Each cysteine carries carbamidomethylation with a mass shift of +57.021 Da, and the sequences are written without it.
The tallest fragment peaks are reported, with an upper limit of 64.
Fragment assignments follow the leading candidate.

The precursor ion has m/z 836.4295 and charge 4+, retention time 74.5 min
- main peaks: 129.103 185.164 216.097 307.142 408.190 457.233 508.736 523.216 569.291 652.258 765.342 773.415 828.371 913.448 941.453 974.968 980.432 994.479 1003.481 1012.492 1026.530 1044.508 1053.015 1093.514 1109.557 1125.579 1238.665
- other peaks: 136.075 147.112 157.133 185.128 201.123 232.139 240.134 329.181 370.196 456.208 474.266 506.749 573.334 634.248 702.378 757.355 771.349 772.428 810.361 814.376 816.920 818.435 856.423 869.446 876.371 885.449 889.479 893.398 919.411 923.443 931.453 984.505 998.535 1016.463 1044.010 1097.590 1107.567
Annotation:
y1 +K 147.112
y2 +C 307.142
y3 +T 408.190
y4 +D 523.216
y5 +E 652.258
y6 +L 765.342
y7 +Q 893.398
y8 +S 980.432
y9 +I 1093.514
y14(2+) 816.920
y16(2+) +ND 931.453
y17(2+) +S 974.968
y18(2+) +G 1003.481
y19(2+) +V 1053.015
y20(2+) +L 1109.557
b2 +[Gln->pyro-Glu]-QK 240.134
b4 +SE 456.208
b5 +L 569.291
b7 +SD 771.349
b8 +G 828.371
b9 +I 941.453
b10 +A 1012.492
b10(2+) 506.749
b11 +I 1125.579
b12 +L 1238.665
y1-H2O 129.103
y5-H2O 634.248
y7-NH3 876.371
y19-H2O(2+) 1044.010
y19-NH3(2+) 1044.508
b8-H2O 810.361
b9-H2O 923.443
b10-H2O 994.479
b11-H2O 1107.567
IA-CO internal 157.133
IA internal 185.128
LS internal 201.123
SQ internal 216.097
ISQ internal 329.181
Rank 1: [Gln->pyro-Glu]-QKSELSDGIAILVGSNDRVQGVISQLEDTCK
Estimated probability: 0.99
Modified residues: cyclisation to pyroglutamate on the N-terminus
Calculated monoisotopic mass: 3341.6773 Da
Explained intensity: 76%
Source protein: Tripartite motif-containing protein 55 (TRIM55, Q9BYV6)
Position in protein: 168-198
Precursor neutral mass: 3341.689 Da

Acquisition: Organism: Homo sapiens. Recorded for this sample: clinical group: histologically normal; time: fetal; material: heart; extract: basic reversed-phase peptide fractionation; method: basic reversed-phase fractionation, LTQ Orbitrap Elite; fraction: 26. Digestion enzyme: trypsin. Method used for fragmentation: HCD.